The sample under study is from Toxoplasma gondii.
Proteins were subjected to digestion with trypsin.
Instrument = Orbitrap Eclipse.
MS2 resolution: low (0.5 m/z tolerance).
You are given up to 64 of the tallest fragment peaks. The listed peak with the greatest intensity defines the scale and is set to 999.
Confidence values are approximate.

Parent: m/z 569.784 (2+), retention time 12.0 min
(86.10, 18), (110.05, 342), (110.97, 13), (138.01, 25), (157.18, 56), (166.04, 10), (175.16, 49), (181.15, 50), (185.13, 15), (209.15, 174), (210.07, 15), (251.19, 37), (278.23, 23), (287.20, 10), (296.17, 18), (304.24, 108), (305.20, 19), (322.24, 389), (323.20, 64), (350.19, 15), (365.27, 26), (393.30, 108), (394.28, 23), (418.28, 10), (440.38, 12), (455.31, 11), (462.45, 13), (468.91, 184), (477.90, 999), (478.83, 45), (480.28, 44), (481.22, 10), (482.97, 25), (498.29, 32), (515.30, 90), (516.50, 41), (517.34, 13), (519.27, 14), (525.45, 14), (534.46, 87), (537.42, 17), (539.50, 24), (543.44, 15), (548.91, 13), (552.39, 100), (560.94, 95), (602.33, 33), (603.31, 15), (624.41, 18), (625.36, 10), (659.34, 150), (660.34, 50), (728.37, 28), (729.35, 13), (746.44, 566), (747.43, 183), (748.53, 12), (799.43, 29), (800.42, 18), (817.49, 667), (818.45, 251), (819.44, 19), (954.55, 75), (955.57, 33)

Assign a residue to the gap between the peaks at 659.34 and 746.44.
The peaks are 87.10 apart, matching serine (S) with residue mass 87.03.

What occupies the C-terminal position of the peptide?
The residue is arginine (R).

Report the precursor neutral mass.
1137.553 Da, where the mass equals 2 times (m/z − 1.00728).

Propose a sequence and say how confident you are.
ALHASGSPGGER (confidence 99%)

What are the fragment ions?
477.90: y10^2; 817.49: y9; 746.44: y8; 322.24: b3; 110.05: immonium H; 818.45: y9 isotope; 468.91: y10-H2O^2; 747.43: y8 isotope; 659.34: y7; 304.24: y2 or b3-H2O; 393.30: b4; 560.94: precursor-H2O^2; 515.30: y5; 534.46: y11^2; 954.55: y10; 660.34: y7 isotope; 175.16: y1; 480.28: b5; 602.33: y6; 955.57: y10 isotope; 498.29: y5-NH3; 799.43: y9-H2O; 728.37: y8-H2O; 365.27: a4; 394.28: b4 isotope; 624.41: b7; 603.31: y6 isotope; 481.22: b5 isotope; 418.28: y4

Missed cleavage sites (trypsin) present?
There are none.